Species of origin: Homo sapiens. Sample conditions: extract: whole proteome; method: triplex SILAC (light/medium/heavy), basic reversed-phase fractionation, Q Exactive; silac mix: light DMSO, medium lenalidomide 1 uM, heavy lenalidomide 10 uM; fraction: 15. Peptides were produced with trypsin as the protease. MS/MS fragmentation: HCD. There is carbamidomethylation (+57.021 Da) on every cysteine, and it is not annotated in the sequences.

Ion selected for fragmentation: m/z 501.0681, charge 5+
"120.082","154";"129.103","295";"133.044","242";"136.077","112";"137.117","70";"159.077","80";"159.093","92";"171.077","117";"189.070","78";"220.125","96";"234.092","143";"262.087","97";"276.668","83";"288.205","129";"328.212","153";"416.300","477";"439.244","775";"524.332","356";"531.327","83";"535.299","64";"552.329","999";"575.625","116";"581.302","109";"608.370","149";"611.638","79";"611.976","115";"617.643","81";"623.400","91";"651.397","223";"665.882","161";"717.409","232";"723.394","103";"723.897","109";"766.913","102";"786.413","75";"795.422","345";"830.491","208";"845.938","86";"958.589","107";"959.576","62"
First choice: RGPQLVCTGSDDGTVKLWDIRK
ID confidence: 99%
PTMs: only the fixed ones
Molecular formula: C107H177N33O34S
Calculated mass: 2500.2856 Da
Error: +7.4 ppm
Intensity explained: 81%
Protein match: U5 small nuclear ribonucleoprotein 40 kDa protein (SNRNP40, Q96DI7)
Peaks accounted for: 416.300 y3, 531.327 y4, 717.409 y5, 830.491 y6, 958.589 y7, 608.370 y10^2+, 665.882 y11^2+, 723.394 y12^2+, 766.913 y13^2+, 795.422 y14^2+, 617.643 y16^3+, 439.244 b4, 220.125 b4^2+, 552.329 b5, 276.668 b5^2+, 651.397 b6, 129.103 y1-18, 786.413 y14-18^2+, 535.299 b5-17, 524.332 a5, 623.400 a6, 159.077 internal-TG, 234.092 internal-CT-28, 262.087 internal-CT, 133.044 imm(C(cam)), 159.093 imm(W), 723.897 y12^2+ isotope